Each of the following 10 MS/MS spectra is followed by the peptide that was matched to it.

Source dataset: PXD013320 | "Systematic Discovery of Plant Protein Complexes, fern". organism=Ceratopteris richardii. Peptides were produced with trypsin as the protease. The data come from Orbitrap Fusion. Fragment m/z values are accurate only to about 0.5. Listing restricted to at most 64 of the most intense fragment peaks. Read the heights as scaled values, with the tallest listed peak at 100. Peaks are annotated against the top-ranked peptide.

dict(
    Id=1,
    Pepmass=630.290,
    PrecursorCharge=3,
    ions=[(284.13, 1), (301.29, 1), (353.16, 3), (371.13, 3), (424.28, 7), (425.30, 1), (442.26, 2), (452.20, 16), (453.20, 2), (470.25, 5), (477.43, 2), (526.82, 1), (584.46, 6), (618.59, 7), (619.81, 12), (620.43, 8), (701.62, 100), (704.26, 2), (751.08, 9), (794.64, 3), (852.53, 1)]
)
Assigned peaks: y9 2+ at 477.43, y11 2+ at 584.46, y12 2+ at 619.81, y13 2+ at 701.62, y14 2+ at 751.08, b4-H2O at 371.13, b5-H2O at 470.25
Putative IDs:
1. EGDSVYADVSEHALDGPK	90%
Modified residues: none
Formula: C80H121N21O32
Calculated monoisotopic mass: 1887.8487 Da
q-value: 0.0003
Protein match: Enoyl reductase (ER) domain-containing protein (KP509_05G034600, A0A8T2UMV8)
Protein positions: 171-188
Stretches of unproven order: E1-S4, D8-V9, S10-K18

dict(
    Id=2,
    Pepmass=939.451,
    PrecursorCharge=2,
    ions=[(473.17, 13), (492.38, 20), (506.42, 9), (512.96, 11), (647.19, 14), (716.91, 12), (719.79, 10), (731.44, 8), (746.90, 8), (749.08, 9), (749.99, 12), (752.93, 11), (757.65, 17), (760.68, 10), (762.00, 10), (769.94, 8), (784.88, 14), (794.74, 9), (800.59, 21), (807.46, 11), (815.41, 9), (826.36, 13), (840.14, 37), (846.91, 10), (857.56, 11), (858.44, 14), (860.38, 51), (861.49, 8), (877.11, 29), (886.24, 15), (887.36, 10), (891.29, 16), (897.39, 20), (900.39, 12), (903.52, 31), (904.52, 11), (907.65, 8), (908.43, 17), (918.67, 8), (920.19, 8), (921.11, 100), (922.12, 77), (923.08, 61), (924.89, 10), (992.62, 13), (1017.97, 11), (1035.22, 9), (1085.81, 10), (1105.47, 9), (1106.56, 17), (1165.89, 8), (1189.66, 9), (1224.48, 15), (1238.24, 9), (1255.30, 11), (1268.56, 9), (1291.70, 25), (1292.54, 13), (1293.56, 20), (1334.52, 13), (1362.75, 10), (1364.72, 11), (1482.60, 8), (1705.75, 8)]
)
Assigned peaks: y4 at 492.38, y7 at 857.56, y9 at 1105.47, y11 at 1291.70, y12 at 1362.75, b14-NH3 at 1482.60, y11 isotope at 1292.54
Putative IDs:
1. IVESSAGETM(ox)YTTLFGR	90%
Modified residues: oxidation on M10
Formula: C81H128N20O29S
Calculated monoisotopic mass: 1876.8877 Da
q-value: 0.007
Protein match: Nitronate monooxygenase domain-containing protein (KP509_34G036200, A0A8T2QIQ1)
Protein positions: 214-230
Stretches of unproven order: I1-S5, G7-E8, T9-M10, Y11-T13, L14-R17

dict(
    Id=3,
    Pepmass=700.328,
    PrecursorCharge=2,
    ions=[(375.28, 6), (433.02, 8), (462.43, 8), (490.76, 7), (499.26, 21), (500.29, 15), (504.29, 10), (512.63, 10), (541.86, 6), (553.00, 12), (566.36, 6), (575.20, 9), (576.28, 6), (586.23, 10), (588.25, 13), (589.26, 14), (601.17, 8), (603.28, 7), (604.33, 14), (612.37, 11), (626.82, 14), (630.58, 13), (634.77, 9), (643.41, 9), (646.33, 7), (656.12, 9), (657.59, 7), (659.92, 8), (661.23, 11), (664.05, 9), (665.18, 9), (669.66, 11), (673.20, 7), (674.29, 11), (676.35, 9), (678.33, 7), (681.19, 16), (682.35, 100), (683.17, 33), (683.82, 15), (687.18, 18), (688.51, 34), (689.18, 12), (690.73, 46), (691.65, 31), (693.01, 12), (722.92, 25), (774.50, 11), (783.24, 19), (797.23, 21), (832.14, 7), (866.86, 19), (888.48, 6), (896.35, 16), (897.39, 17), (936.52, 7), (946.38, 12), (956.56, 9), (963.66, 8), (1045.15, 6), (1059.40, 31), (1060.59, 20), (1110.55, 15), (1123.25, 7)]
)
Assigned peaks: y5 at 682.35, y6 at 797.23, y7 at 896.35, y8 at 1059.40, b5 at 504.29, b6 at 603.28, y5 isotope at 683.17, y8 isotope at 1060.59
Putative IDs:
1. AGIVYVDDDYNR	90%
Modified residues: none
Formula: C61H90N16O22
Calculated monoisotopic mass: 1398.6416 Da
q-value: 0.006
Protein match: Beta-glucosidase (KP509_04G111300, A0A8T2V0L3)
Protein positions: 509-520
Stretches of unproven order: A1-V4, D8-R12

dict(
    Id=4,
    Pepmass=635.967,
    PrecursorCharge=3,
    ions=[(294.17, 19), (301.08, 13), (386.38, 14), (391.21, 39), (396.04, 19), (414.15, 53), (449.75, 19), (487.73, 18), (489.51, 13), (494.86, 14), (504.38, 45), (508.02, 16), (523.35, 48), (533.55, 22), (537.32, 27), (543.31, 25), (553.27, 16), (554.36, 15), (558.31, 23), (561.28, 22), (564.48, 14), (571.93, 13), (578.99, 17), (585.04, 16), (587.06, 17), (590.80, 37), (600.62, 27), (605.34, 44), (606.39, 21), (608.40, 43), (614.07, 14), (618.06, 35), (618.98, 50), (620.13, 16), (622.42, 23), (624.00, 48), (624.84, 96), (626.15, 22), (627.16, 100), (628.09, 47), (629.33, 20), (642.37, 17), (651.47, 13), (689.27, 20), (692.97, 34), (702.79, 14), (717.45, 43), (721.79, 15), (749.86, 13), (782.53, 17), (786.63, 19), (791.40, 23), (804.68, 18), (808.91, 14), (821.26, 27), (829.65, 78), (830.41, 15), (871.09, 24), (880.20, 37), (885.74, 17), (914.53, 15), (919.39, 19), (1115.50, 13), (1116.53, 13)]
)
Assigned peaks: y3 at 391.21, y4 at 504.38, y5 at 605.34, y6 at 791.40, y13 2+ at 829.65, y14 2+ at 880.20, b8 2+ at 508.02, b9 at 1115.50, b9 2+ at 558.31, b10 2+ at 651.47, b13 2+ at 808.91, b10-H2O 2+ at 642.37, b11-H2O 2+ at 692.97, y5 isotope at 606.39
Putative IDs:
1. FTDTYKEETWTITDR	99%
Modified residues: none
Formula: C85H124N20O30
Calculated monoisotopic mass: 1904.8792 Da
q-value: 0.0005
Protein match: Uncharacterized protein (KP509_16G049100, A0A8T2SYN6)
Protein positions: 293-307
Stretches of unproven order: D3-E8, D14-R15

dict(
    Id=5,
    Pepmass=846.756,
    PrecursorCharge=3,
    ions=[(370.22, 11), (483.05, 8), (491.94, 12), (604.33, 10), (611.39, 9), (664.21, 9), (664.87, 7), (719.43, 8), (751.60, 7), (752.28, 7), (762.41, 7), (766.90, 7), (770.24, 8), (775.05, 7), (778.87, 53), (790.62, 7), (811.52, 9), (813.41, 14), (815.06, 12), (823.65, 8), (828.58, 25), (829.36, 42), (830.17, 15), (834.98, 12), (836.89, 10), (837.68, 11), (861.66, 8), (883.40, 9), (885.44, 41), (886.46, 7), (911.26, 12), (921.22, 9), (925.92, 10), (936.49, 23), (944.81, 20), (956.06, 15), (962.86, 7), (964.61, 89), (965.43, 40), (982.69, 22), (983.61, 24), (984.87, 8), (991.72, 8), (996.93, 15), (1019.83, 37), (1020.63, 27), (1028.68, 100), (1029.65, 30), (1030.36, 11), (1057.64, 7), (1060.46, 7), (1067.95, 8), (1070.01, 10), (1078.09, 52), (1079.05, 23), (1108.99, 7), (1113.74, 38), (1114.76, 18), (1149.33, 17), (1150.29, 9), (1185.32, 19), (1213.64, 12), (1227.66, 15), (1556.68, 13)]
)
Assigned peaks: y7 at 719.43, y9 at 983.61, y11 at 1227.66, y14 at 1556.68, y16 2+ at 885.44, y18 2+ at 964.61, y19 2+ at 1028.68, y20 2+ at 1078.09, y21 2+ at 1113.74, y22 2+ at 1149.33, b7 at 611.39, b11 at 982.69, b11 2+ at 491.94, b17 2+ at 829.36, b21 2+ at 1067.95, y19-H2O 2+ at 1019.83, b9-H2O at 751.60, y14 2+ or b16 2+ at 778.87
Putative IDs:
1. IGAAAVQGTGRPTMEDTYSIDVASK	99%
Modified residues: none
Formula: C107H176N30O39S
Calculated monoisotopic mass: 2537.2432 Da
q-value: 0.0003
Protein match: protein-serine/threonine phosphatase (KP509_12G034500, A0A8T2TR18)
Protein positions: 102-126
Stretches of unproven order: I1-A3, G8-T9, G10-R11, P12-M14, E15-D16, S19-D21, V22-K25

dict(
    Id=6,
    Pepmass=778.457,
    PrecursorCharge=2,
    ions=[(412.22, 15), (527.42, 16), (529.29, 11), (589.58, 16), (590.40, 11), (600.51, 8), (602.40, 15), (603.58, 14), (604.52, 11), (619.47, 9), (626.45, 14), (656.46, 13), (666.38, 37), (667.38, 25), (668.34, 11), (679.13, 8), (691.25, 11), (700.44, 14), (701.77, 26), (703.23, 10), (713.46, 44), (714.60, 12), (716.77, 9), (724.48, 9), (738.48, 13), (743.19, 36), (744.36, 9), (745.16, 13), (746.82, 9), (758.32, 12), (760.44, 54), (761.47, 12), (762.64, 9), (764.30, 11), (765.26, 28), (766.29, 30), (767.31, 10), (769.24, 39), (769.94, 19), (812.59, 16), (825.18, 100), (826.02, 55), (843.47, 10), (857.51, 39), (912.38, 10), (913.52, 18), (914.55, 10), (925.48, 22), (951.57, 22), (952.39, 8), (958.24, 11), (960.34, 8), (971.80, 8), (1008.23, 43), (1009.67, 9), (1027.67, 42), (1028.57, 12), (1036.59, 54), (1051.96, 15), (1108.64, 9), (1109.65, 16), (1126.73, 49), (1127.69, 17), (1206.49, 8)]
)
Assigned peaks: y5 at 527.42, y6 at 626.45, y7 at 713.46, y8 at 812.59, y10 at 1027.67, y11 at 1126.73, y14 2+ at 700.44, b6 at 529.29, b9 at 843.47, y10-H2O at 1009.67, b5-H2O at 412.22, y9 or b10-NH3 at 913.52, prec-H2O 2+ at 769.24, y7 isotope at 714.60, y10 isotope at 1028.57, y11 isotope at 1127.69
Putative IDs:
1. GVSSVVNTVSVIIGPK	99%
Modified residues: none
Formula: C69H122N18O22
Calculated monoisotopic mass: 1554.8981 Da
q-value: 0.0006
Protein match: Uncharacterized protein (KP509_38G046400, A0A8T2Q3I6)
Protein positions: 186-201
Stretches of unproven order: G1-V2, S3-V5, N7-T8, I12-K16

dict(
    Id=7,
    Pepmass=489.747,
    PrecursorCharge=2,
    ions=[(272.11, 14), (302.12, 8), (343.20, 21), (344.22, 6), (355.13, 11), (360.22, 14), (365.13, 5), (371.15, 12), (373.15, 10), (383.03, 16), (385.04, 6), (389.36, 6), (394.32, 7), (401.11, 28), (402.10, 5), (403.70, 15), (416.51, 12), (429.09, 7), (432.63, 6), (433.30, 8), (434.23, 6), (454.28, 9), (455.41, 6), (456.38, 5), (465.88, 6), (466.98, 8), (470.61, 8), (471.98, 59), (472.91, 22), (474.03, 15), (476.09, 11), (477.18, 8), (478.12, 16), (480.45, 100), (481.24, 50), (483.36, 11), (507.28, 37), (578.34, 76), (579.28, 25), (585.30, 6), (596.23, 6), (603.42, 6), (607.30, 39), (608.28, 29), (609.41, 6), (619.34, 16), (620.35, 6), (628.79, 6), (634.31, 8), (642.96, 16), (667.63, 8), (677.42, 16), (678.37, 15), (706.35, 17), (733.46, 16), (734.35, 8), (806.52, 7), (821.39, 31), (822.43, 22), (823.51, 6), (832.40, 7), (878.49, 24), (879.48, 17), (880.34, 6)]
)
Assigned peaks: y3 at 360.22, y4 at 507.28, y5 at 578.34, y6 at 677.42, y7 at 806.52, y7 2+ at 403.70, b3 at 302.12, b4 at 401.11, b5 at 471.98, b6 at 619.34, b7 at 733.46, b8 at 832.40, y3-NH3 at 343.20, b4-H2O at 383.03, b5-H2O at 454.28, prec-H2O 2+ at 480.45, b4 isotope at 402.10, b5 isotope at 472.91, y5 isotope at 579.28, b6 isotope at 620.35, b7 isotope at 734.35
Putative IDs:
1. GDEVAFNVK	99%
Modified residues: none
Formula: C43H67N11O15
Calculated monoisotopic mass: 977.4818 Da
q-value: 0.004
Protein match: NADP-dependent oxidoreductase domain-containing protein (KP509_31G057400, A0A8T2R0D1)
Protein positions: 139-147
Stretches of unproven order: G1-D2

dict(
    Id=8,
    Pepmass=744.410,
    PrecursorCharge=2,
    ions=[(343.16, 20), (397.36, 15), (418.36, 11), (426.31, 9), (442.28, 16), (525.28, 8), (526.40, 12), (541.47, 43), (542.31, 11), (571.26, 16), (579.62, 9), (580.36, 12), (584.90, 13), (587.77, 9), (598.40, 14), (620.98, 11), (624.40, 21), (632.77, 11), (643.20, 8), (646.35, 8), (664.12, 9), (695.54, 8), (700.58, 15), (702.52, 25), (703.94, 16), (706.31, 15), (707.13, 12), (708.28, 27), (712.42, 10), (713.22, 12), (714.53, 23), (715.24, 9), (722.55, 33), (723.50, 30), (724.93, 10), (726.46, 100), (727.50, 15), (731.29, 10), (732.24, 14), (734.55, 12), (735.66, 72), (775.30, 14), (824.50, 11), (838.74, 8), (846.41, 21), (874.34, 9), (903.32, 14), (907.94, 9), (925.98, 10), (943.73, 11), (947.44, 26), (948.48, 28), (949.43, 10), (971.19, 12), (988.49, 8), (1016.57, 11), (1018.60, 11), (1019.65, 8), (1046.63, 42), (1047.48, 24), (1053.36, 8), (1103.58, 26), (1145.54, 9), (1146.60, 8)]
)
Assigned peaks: y7 at 646.35, y9 at 846.41, y10 at 947.44, y11 at 1046.63, y12 at 1145.54, b4 at 343.16, b5 at 442.28, b6 at 541.47, b7-H2O at 624.40, b9-H2O at 824.50, prec-H2O 2+ at 735.66, b6 isotope at 542.31, y11 isotope at 1047.48, y12 isotope at 1146.60
Putative IDs:
1. TGALVVTVTENGAGAK	90%
Modified residues: none
Formula: C63H110N18O23
Calculated monoisotopic mass: 1486.7991 Da
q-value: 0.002
Protein match: PDZ domain-containing protein (KP509_31G033300, A0A8T2QWZ3)
Protein positions: 363-378
Stretches of unproven order: T1-L4, V8-T9, E10-K16

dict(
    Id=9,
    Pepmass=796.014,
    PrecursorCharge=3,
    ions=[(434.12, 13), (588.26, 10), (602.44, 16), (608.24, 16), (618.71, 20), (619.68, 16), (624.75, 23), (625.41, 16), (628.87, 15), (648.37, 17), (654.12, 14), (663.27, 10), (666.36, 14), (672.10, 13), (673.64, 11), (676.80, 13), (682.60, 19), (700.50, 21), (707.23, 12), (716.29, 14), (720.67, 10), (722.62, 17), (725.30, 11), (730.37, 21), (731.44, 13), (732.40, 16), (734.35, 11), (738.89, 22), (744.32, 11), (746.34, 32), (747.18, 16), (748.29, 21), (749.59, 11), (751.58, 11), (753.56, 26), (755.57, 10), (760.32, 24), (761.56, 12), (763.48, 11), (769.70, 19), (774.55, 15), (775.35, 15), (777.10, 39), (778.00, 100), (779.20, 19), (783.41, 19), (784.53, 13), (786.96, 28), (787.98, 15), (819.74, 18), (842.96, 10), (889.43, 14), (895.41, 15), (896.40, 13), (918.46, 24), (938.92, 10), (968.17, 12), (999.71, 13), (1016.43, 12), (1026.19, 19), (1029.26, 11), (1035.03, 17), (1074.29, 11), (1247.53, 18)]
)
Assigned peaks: y4 at 434.12, y7 at 748.29, y8 at 895.41, b6 at 730.37, b11 at 1247.53, b11 2+ at 624.75, b13 2+ at 746.34, a8 at 918.46, b14 2+ or y15-H2O 2+ at 819.74
Putative IDs:
1. ESRPFISEGEDLMM(ox)ENADSGR	90%
Modified residues: oxidation on M14
Formula: C96H152N28O39S2
Calculated monoisotopic mass: 2385.0213 Da
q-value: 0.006
Protein match: Uncharacterized protein (KP509_21G006000, A0A8T2S7F3)
Protein positions: 107-127
Stretches of unproven order: E1-I6, S7-D11, L12-M13, E15-A17, D18-R21

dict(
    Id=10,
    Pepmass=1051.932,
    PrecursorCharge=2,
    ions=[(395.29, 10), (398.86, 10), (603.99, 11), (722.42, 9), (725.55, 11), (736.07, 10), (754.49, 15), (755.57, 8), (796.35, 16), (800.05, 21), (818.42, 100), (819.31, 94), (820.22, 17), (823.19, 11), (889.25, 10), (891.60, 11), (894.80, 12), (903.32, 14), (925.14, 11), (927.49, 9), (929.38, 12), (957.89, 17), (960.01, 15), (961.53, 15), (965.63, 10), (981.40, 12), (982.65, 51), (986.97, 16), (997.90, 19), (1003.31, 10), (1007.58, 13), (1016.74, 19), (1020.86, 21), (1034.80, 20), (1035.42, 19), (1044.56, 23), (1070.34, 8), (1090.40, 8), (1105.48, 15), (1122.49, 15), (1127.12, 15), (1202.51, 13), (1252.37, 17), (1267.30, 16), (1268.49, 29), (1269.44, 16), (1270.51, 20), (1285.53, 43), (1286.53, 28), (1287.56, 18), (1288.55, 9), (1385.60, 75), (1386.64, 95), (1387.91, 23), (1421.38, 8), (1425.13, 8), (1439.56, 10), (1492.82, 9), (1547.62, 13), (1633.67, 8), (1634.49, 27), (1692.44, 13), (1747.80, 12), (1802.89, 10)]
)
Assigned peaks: y3 at 395.29, y8 at 818.42, y9 at 981.40, y13 at 1385.60, b11 at 1122.49, b12 at 1285.53, b14 at 1439.56, y12-H2O at 1270.51, b11-NH3 at 1105.48, b12-NH3 at 1268.49, b12-NH3 isotope at 1269.44, b12 isotope at 1286.53
Putative IDs:
1. GQNGNSC(cam)PSGYYPGGPDM(ox)TK	90%
Modified residues: carbamidomethylation on C7 and oxidation on M18
Formula: C86H127N25O33S2
Calculated monoisotopic mass: 2101.8470 Da
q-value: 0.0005
Protein match: Uncharacterized protein (KP509_28G023600, A0A8T2RCY6)
Protein positions: 145-164
Stretches of unproven order: G1-C7, P8-Y11, P13-G14, G15-D17, M18-K20